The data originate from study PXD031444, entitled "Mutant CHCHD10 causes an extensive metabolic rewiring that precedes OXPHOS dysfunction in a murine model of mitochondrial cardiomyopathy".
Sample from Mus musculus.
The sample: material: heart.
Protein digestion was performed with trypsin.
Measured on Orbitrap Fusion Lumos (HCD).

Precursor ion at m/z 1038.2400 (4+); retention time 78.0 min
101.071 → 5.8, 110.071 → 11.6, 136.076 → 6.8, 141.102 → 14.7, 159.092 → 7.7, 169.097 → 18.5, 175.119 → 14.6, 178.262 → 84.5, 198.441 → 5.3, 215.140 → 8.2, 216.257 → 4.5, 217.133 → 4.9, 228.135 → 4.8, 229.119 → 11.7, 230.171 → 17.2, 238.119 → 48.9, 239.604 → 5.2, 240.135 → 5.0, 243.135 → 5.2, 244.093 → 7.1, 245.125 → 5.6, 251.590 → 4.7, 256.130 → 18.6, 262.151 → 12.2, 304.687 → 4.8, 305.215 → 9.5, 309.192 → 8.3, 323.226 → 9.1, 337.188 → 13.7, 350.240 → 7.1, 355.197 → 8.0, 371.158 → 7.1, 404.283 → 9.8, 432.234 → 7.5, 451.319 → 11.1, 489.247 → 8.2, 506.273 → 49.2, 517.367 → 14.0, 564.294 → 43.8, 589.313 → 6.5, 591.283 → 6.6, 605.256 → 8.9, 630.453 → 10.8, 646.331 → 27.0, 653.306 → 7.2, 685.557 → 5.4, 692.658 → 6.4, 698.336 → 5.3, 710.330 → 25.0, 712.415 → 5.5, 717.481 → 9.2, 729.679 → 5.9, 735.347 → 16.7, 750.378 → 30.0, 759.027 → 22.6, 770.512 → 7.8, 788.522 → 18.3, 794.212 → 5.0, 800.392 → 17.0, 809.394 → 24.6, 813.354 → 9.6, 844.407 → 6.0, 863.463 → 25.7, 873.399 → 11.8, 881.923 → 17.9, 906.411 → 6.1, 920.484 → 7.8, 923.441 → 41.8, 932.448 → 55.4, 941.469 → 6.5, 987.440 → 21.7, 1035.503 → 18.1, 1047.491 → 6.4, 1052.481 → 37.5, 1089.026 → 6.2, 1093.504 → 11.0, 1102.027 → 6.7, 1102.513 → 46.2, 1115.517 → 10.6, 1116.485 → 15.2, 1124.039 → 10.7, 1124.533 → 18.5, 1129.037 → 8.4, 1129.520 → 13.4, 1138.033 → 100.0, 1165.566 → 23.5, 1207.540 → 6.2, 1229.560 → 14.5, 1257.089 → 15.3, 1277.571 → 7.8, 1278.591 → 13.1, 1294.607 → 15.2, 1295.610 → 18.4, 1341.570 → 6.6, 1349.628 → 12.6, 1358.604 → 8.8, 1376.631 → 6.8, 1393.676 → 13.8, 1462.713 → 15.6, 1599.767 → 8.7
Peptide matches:
- [TMTpro]-GSDWLGDQDAIHYM[Oxidation]TEQAPASVVELENYGM[Oxidation]PFSR | very high, 99%
Modifications: a TMTpro tag on the N-terminus, oxidation on M14 and oxidation on M30
Molecular formula: C175[13C]7H270N44[15N]2O61S2
Mass error: +6.1 ppm
Matched intensity: 49%
Backbone bonds with an ion: 20 of 33
Protein: Succinate dehydrogenase [ubiquinone] flavoprotein subunit, mitochondrial (Sdha, Q8K2B3)
Location: 129-162
Organism: Mus musculus
Order not fixed by the main ion series: G1-D3, Q8-D9, M14-V23, P31-F32
Fragment matches:
| m/z | ion |
|---|---|
| 506.273 | y4 |
| 238.119 | int(PAS-H2O) |
| 564.294 | b3 |
| 923.441 | y8-CH4SO |
| 1052.481 | y9-CH4SO |
| 750.378 | b4 |
| 646.331 | y6-CH4SO |
| 863.463 | b5 |
| 710.330 | y6 |
| 809.394 | y7-CH4SO |
| 1165.566 | y10-CH4SO |
| 987.440 | y8 |
| 256.130 | int(PAS) |
| 1295.610 | y11-CH4SO 13C |
| 1035.503 | b7 |
| 881.923 | b13^2+ |
| 800.392 | b12^2+ |
| 1462.713 | b11 |
| 1116.485 | y9 |
| 1294.607 | y11-CH4SO |
| 175.119 | y1 |
| 1229.560 | y10 |
| 1393.676 | y12-CH4SO |
| 1278.591 | b9 |
| 1349.628 | b10 |
| 262.151 | y2 |
| 873.399 | y7 |
| 110.071 | Imm-H |
| 305.215 | tag ion |
| 1358.604 | y11 |
| 1599.767 | b12 |
| 489.247 | y4-NH3 |
| 355.197 | int(PASV) |
| 920.484 | b6 |
| 159.092 | Imm-W |
| 653.306 | y5 |
| 136.076 | Imm-Y |
| 1341.570 | y11-NH3 |
| 589.313 | y5-CH4SO |
| 101.071 | Imm-Q |
| 245.125 | y2-NH3 |
| 240.135 | int(APA) |